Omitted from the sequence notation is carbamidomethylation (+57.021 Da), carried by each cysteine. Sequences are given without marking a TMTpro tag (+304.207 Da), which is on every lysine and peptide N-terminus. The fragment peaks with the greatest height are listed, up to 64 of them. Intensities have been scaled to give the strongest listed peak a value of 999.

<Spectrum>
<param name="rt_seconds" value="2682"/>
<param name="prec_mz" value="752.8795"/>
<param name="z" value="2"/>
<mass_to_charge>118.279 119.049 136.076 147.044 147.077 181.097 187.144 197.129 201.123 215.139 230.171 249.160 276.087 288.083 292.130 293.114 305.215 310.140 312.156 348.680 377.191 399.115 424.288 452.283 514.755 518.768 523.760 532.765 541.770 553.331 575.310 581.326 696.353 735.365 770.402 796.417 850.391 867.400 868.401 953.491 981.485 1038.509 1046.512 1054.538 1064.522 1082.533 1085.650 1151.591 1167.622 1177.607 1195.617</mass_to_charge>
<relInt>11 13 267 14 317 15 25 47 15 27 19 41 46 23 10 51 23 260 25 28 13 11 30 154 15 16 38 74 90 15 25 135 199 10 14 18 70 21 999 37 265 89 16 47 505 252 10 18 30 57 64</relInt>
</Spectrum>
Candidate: FEDGDLTLYQ (99%)
Calculated monoisotopic mass: 1503.7418 Da
Error: +1.8 ppm
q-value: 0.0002
Observed mass: 1503.744 Da
Ion assignments: 147.077: y1 | 310.140: y2 | 452.283: b1 | 581.326: b2 | 696.353: b3 | 868.401: b5 | 981.485: b6 | 1082.533: b7 | 1195.617: b8 | 292.130: y2-H2O | 293.114: y2-NH3 | 735.365: b4-H2O | 850.391: b5-H2O | 1064.522: b7-H2O | 1177.607: b8-H2O | 424.288: a1 | 553.331: a2 | 953.491: a6 | 1054.538: a7 | 1167.622: a8 | 187.144: int(LT-CO) | 197.129: int(LT-H2O) | 215.139: int(LT) | 288.083: int(DGD) | 136.076: imm(Y) | 305.215: cleaved tag

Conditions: Organism(s): Mus musculus. Sample conditions: multiplex: pooled TMTpro-16plex channels of mixed experimental conditions. Digest: trypsin. MS/MS on Orbitrap Eclipse, fragmentation by HCD.